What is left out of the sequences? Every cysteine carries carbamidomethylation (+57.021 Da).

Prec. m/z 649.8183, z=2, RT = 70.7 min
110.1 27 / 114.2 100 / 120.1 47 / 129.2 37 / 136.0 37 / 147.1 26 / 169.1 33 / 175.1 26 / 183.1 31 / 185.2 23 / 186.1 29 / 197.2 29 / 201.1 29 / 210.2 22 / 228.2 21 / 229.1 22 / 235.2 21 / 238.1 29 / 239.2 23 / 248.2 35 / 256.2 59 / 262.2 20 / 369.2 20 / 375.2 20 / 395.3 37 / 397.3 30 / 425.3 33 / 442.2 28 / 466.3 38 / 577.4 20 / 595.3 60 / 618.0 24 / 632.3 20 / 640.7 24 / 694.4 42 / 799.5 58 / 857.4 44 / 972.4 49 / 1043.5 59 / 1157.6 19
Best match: [Acetyl]-VNADYVEAFTK [toss-up, 55%]
Peak labels:
a1	114.2
imm(F)	120.1
y1-H2O	129.2
imm(Y)	136.0
y1	147.1
a2	228.2
b2-H2O	238.1
y2	248.2
b2	256.2
y3	395.3
b4-NH3	425.3
b4	442.2
y4	466.3
y5-H2O	577.4
y5	595.3
p-H2O 2+	640.7
y6	694.4
y7	857.4
y8	972.4
y9	1043.5
y10	1157.6

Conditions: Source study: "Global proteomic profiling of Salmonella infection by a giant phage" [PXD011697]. The sample was sourced from Salmonella phage SPN3US. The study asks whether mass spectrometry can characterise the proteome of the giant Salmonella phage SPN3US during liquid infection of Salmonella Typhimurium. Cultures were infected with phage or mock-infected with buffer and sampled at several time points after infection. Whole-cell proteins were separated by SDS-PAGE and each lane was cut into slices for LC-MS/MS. Conditions of this sample: material: cells; medium: M9CA medium with glucose. The protein sample was treated with trypsin for digestion. Instrument | Orbitrap Fusion Lumos. Expect fragment mass errors of up to 0.5 m/z.